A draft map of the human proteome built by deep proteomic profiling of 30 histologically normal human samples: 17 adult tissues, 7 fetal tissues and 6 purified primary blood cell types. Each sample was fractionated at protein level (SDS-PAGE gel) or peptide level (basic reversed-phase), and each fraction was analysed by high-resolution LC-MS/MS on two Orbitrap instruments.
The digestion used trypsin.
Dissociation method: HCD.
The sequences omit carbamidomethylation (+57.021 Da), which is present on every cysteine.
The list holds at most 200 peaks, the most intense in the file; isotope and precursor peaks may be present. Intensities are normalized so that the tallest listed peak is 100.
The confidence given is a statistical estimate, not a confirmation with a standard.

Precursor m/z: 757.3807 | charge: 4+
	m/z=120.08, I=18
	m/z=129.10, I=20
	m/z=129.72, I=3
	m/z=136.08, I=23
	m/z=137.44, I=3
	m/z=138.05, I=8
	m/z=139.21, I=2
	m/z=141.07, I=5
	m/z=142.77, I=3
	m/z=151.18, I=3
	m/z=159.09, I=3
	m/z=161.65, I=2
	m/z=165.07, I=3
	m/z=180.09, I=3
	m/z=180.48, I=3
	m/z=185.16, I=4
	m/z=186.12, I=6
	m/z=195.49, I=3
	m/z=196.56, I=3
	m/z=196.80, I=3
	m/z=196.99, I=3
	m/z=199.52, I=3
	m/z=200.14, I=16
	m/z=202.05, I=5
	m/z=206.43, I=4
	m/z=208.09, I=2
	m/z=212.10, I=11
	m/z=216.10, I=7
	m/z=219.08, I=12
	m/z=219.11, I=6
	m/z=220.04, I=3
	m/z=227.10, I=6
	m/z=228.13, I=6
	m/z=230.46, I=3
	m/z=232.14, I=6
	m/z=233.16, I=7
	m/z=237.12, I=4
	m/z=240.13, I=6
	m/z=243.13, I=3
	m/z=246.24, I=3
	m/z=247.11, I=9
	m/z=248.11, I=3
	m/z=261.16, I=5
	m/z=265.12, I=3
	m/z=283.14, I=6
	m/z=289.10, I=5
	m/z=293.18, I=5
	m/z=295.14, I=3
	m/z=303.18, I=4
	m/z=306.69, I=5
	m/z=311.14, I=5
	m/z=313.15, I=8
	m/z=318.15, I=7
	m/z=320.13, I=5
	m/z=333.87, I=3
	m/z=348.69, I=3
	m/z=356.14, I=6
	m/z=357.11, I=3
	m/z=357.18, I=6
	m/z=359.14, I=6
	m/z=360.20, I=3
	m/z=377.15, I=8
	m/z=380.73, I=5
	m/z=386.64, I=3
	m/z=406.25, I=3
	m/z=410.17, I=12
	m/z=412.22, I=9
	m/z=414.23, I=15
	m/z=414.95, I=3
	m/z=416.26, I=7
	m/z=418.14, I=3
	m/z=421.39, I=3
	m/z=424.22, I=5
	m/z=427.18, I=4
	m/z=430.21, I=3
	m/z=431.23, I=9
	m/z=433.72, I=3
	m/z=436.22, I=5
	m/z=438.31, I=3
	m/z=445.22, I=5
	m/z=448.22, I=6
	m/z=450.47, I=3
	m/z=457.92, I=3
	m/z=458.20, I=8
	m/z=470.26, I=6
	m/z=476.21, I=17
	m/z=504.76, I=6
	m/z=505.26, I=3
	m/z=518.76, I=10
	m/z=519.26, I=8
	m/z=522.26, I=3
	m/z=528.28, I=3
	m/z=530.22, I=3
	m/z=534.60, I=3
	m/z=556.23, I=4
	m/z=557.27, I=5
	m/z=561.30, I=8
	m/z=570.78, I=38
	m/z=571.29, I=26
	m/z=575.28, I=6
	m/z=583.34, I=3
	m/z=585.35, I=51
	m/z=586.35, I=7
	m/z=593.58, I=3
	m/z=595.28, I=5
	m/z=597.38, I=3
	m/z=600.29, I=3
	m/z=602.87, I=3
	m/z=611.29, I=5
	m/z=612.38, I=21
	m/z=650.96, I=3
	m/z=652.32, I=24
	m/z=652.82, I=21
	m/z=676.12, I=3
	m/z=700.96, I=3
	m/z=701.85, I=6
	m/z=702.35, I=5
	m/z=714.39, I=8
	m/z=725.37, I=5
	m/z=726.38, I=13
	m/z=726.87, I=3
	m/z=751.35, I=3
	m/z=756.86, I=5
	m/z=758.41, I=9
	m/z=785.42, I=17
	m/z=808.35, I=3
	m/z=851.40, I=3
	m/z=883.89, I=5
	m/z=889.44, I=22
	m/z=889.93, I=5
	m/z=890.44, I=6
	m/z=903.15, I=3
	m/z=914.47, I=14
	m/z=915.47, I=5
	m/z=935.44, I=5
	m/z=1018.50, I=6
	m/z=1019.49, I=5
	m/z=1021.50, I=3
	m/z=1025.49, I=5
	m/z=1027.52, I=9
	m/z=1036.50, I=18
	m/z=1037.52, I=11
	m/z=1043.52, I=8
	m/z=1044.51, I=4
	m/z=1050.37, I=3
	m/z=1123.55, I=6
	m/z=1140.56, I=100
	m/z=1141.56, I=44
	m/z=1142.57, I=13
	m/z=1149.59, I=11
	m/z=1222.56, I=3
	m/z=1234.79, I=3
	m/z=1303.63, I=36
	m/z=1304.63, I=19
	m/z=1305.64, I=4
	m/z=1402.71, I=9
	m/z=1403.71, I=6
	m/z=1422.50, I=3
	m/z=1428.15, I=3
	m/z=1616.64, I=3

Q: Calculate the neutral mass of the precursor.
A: M = (m/z − 1.00728) × 4 = 3025.494 Da.

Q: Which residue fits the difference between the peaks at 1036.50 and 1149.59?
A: Observed 113.09, residue mass 113.08, matched to leucine or isoleucine (L/I).

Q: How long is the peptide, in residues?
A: Number of residues: 27.

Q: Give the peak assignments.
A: {"232.14": "y2", "360.20": "y3", "585.35": "y5", "293.18": "y5²⁺", "714.39": "y6", "785.42": "y7", "914.47": "y8", "1043.52": "y9", "522.26": "y9²⁺", "1140.56": "y10", "570.78": "y10²⁺", "1303.63": "y11", "652.32": "y11²⁺", "701.85": "y12²⁺", "889.93": "y16²⁺", "414.23": "b4", "726.38": "b7", "889.44": "b8", "445.22": "b8²⁺", "1036.50": "b9", "518.76": "b9²⁺", "1149.59": "b10", "348.69": "y6-H2O²⁺", "1025.49": "y9-H2O", "436.22": "b8-H2O²⁺", "1018.50": "b9-H2O", "186.12": "GK internal", "212.10": "PN internal", "216.10": "NT internal", "219.08": "AM[+15.9949] internal", "219.11": "M[+15.9949]V-CO internal", "227.10": "PE internal", "233.16": "FI-CO internal", "237.12": "TY-CO internal", "247.11": "M[+15.9949]V internal", "261.16": "FI internal", "265.12": "TY internal", "283.14": "YF-CO internal", "295.14": "PNT-H2O internal", "311.14": "YF internal", "313.15": "PNT internal", "318.15": "AM[+15.9949]V internal", "320.13": "TAM[+15.9949] internal", "356.14": "PEE internal", "377.15": "GTAM[+15.9949] internal", "410.17": "M[+15.9949]VY internal", "424.22": "YFI internal", "427.18": "PEEA internal", "476.21": "PNTY internal", "556.23": "PEEAE internal", "120.08": "imm F", "136.08": "imm Y", "248.11": "M[+15.9949]V internal isotope", "519.26": "b9²⁺ isotope", "571.29": "y10²⁺ isotope", "586.35": "y5 isotope", "652.82": "y11²⁺ isotope", "702.35": "y12²⁺ isotope", "890.44": "y16²⁺ isotope", "915.47": "y8 isotope", "1044.51": "y9 isotope", "1141.56": "y10 isotope", "1142.57": "y10 2nd isotope", "1304.63": "y11 isotope"}

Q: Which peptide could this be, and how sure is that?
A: {"LGKDPNTYFIVGTAM[+15.9949]VYPEEAEPKQGR": "almost certain, 99%"}

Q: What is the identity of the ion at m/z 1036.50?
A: The peak at m/z 1036.50 is the ion b9, which here means the first 9 residues (LGKDPNTYF), charge 1+.

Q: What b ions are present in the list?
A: b4, b7, b8, b9 and b10.